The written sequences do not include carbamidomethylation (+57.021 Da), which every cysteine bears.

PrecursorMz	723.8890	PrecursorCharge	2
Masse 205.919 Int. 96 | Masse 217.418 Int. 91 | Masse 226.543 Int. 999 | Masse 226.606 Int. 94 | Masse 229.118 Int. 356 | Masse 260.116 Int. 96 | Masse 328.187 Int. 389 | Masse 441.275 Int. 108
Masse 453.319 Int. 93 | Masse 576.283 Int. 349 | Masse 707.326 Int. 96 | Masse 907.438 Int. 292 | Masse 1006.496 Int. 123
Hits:
  DIVLVSIMPCTAK 0.99
Modified residues: only the fixed ones | Calculated mass: 1445.7622 Da | Mass error: +0.9 ppm | Matched intensity: 54% | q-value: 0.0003 | Protein match: Iron-hydrogenase subunit alpha (SAMN02745226_00748, A0A1M7SCP9) | Location: 342-354 | Protein's organism: Fervidobacterium gondwanense | Observed mass: 1445.763 Da | Residues whose order the peaks leave open: D1-I2, S6-I7, P9-K13
Ions assigned:
229.118 → b2
328.187 → b3
441.275 → b4
576.283 → y5
707.326 → y6
907.438 → y8
1006.496 → y9

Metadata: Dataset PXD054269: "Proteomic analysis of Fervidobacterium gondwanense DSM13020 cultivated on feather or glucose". Sample: Fervidobacterium gondwanense DSM 13020. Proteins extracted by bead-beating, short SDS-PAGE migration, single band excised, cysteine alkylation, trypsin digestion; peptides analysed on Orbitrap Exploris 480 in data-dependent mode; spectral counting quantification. Conditions of this sample: strain: DSM 13020; genome: CP126501. Protease used: trypsin. Measurements were performed with Orbitrap Exploris 480 as the instrument.